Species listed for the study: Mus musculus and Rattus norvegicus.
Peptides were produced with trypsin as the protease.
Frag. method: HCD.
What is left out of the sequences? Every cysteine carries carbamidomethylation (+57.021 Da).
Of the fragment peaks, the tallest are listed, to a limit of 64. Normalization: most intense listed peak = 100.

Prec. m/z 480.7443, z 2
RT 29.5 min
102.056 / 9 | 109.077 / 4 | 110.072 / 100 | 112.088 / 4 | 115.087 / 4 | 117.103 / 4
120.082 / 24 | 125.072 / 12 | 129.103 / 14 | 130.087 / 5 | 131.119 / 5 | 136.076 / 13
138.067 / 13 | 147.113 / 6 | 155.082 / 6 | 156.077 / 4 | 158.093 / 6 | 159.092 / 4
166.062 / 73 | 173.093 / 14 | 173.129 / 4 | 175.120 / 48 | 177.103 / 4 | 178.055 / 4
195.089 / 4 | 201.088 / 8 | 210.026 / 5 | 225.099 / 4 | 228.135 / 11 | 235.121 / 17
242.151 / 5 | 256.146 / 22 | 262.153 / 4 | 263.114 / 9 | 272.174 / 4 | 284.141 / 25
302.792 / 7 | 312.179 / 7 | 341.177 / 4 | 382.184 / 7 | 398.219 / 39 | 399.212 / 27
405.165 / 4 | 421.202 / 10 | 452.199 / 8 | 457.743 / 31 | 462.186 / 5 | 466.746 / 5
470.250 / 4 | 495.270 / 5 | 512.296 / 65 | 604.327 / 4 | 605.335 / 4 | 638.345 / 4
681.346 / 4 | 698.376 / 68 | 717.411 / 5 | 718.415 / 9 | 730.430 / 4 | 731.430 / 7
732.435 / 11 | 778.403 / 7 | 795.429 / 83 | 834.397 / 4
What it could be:
* [+27.9949]-HPWISHR 90%
Elemental formula: C44H61N15O10
Monoisotopic mass: 959.4726 Da
Explained intensity: 69%
Bond coverage: 6 of 6
Fragment matches:
102.056 / 9 = ? | 109.077 / 4 = ? | 110.072 / 100 = imm H | 112.088 / 4 = imm R-NH3 | 115.087 / 4 = ? | 117.103 / 4 = ?
120.082 / 24 = ? | 125.072 / 12 = ? | 129.103 / 14 = ? | 130.087 / 5 = ? | 131.119 / 5 = ? | 136.076 / 13 = ?
138.067 / 13 = a1 | 147.113 / 6 = ? | 155.082 / 6 = ? | 156.077 / 4 = ? | 158.093 / 6 = y1-NH3 | 159.092 / 4 = imm W
166.062 / 73 = b1 | 173.093 / 14 = ? | 173.129 / 4 = ? | 175.120 / 48 = y1 | 177.103 / 4 = ? | 178.055 / 4 = ?
195.089 / 4 = ? | 201.088 / 8 = ? | 210.026 / 5 = ? | 225.099 / 4 = int(SH) | 228.135 / 11 = ? | 235.121 / 17 = a2
242.151 / 5 = ? | 256.146 / 22 = int(PW-CO) | 262.153 / 4 = ? | 263.114 / 9 = b2 | 272.174 / 4 = ? | 284.141 / 25 = int(PW)
302.792 / 7 = ? | 312.179 / 7 = y2 | 341.177 / 4 = y5-NH3^2 | 382.184 / 7 = y3-NH3 | 398.219 / 39 = y6^2 | 399.212 / 27 = y3
405.165 / 4 = ? | 421.202 / 10 = a3 | 452.199 / 8 = ? | 457.743 / 31 = ? | 462.186 / 5 = ? | 466.746 / 5 = ?
470.250 / 4 = ? | 495.270 / 5 = y4-NH3 | 512.296 / 65 = y4 | 604.327 / 4 = ? | 605.335 / 4 = ? | 638.345 / 4 = ?
681.346 / 4 = y5-NH3 | 698.376 / 68 = y5 | 717.411 / 5 = ? | 718.415 / 9 = ? | 730.430 / 4 = ? | 731.430 / 7 = ?
732.435 / 11 = ? | 778.403 / 7 = y6-NH3 | 795.429 / 83 = y6 | 834.397 / 4 = ?